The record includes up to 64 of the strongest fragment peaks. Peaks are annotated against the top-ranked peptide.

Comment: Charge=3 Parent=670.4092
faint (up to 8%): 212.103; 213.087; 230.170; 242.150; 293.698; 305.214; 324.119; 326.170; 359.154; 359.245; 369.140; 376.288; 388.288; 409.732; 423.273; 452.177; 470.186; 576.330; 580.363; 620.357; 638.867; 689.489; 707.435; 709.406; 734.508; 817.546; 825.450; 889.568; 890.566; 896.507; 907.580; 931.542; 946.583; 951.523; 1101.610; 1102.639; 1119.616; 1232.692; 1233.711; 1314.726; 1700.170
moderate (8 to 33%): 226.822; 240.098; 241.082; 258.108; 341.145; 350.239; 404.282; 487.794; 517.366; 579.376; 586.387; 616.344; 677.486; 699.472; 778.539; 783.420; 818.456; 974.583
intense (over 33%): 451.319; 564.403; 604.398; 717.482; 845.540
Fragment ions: 451.319 -> y1; 564.403 -> y2; 604.398 -> b3; 845.540 -> b5; 717.482 -> b4; 974.583 -> b6; 586.387 -> b3-H2O; 517.366 -> b2; 404.282 -> b1; 258.108 -> internal-QE; 240.098 -> internal-QE-H2O; 778.539 -> y4; 677.486 -> y3; 699.472 -> b4-H2O; 341.145 -> internal-QET-H2O; 305.214 -> intact tag; 242.150 -> internal-LQ; 376.288 -> a1; 817.546 -> a5; 689.489 -> a4; 907.580 -> y5; 1102.639 -> b7; 359.154 -> internal-QET; 1314.726 -> b9-H2O; 946.583 -> a6; 890.566 -> y5-H2O isotope; 889.568 -> y5-H2O
Top hit: [TMTpro]-VLSLQEQETLIK[TMTpro]
Match probability: 99%
Could also be: none
Elemental formula: C78[13C]14H159N17[15N]4O27; Calculated monoisotopic mass: 2008.2065 Da; Bond coverage: 11 of 11; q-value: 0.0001; Measured neutral mass: 2008.206 Da

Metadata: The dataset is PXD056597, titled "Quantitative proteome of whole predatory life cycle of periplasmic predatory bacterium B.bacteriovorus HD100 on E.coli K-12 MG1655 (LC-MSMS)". Organism: Bdellovibrio bacteriovorus HD100. Recorded for this sample: strain: HD100 and K-12 MG1655; material: cell pellet; genotype: wild type; medium: Ca/HEPES buffer. Proteins were digested with trypsin. Instrument: Orbitrap Fusion Lumos.